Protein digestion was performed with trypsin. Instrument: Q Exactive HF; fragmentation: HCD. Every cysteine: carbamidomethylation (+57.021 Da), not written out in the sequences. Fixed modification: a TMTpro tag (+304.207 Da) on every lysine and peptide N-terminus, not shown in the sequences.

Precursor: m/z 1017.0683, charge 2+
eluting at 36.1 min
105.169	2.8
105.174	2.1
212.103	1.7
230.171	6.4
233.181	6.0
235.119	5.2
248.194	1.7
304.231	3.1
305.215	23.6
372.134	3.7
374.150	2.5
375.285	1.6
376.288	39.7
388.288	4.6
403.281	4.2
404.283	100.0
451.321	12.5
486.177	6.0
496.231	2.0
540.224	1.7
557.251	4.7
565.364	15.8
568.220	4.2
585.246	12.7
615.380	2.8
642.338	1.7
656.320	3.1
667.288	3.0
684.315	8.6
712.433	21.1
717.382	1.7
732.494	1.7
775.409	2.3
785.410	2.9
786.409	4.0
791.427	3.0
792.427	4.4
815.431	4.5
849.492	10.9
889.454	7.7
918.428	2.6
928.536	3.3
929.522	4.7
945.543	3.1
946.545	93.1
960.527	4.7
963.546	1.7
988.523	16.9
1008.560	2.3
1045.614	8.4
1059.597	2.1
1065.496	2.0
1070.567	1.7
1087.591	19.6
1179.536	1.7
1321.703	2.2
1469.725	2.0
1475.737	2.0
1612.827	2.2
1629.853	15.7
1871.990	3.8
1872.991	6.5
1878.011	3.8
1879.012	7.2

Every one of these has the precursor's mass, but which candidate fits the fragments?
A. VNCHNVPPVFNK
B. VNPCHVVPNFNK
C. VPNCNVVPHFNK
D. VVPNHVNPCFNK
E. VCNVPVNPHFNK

C, peptide VPNCNVVPHFNK. Series b and y, matched ions: 7 for A, 9 for B, 15 for C, 7 for D and 10 for E.

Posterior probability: 99%
Peak annotations: 212.103 -> internal-PN; 235.119 -> internal-PH; 305.215 -> whole tag; 372.134 -> internal-PNC; 374.150 -> internal-CNV; 376.288 -> a1; 404.283 -> b1; 451.321 -> y1; 486.177 -> internal-PNCN; 496.231 -> internal-PHFN; 565.364 -> y2; 585.246 -> internal-PNCNV; 615.380 -> b3; 684.315 -> internal-PNCNVV; 712.433 -> y3; 775.409 -> b4; 815.431 -> y11++; 849.492 -> y4; 889.454 -> b5; 929.522 -> y5-NH3; 946.545 -> y5; 960.527 -> a6; 988.523 -> b6; 1008.560 -> p-NH3++; 1045.614 -> y6; 1059.597 -> a7; 1070.567 -> b7-NH3; 1087.591 -> b7; 1321.703 -> b9; 1612.827 -> y11-NH3; 1629.853 -> y11